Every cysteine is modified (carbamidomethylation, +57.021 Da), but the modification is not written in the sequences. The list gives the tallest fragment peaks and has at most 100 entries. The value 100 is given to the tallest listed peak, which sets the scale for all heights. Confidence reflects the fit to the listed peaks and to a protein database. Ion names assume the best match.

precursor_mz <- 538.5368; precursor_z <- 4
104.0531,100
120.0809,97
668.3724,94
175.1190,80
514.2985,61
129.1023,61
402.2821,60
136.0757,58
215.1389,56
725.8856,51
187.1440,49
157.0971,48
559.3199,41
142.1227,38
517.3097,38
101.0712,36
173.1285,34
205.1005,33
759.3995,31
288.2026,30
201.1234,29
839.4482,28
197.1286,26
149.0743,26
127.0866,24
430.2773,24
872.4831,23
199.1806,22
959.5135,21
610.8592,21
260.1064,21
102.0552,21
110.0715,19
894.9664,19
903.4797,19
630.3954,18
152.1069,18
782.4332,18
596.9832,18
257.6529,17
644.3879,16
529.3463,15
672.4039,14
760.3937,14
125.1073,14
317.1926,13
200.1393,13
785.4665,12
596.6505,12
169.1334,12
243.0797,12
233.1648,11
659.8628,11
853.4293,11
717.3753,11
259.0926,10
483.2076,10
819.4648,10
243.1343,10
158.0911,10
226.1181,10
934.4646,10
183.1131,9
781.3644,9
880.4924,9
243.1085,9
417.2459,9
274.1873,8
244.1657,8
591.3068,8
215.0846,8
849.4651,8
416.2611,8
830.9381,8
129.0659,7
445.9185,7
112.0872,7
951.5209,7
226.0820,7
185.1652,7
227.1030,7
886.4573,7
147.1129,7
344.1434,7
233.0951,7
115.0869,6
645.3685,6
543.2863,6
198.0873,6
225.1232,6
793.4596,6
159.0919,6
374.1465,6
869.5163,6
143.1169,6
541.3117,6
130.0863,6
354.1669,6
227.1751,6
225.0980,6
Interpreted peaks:
- 101.0712: immonium Q
- 104.0531: immonium M
- 112.0872: immonium R-NH3
- 136.0757: immonium Y
- 158.0911: y1-NH3
- 175.1190: y1
- 187.1440: a2
- 197.1286: b2-H2O
- 215.1389: b2
- 274.1873: y2
- 344.1434: int LN(deam)D
- 374.1465: int MQN
- 402.2821: y3
- 445.9185: y11^3
- 517.3097: y4
- 610.8592: y10^2
- 630.3954: y5
- 659.8628: y11-NH3^2
- 668.3724: y11^2
- 717.3753: y12-NH3^2
- 725.8856: y12^2
- 782.4332: y13^2
- 793.4596: y6
- 830.9381: y14-NH3^2
- 839.4482: y14^2
- 880.4924: y7
- 894.9664: y15-NH3^2
- 903.4797: y15^2
- 951.5209: y8
Candidates: {"LTMQNLN(deam)DRLASYLDKVR": 0.50, "ITMQNLN(deam)DRLASYLDKVR": 0.50}

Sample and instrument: Sample origin: Homo sapiens. Proteolytic enzyme: trypsin. Precursors were fragmented using HCD.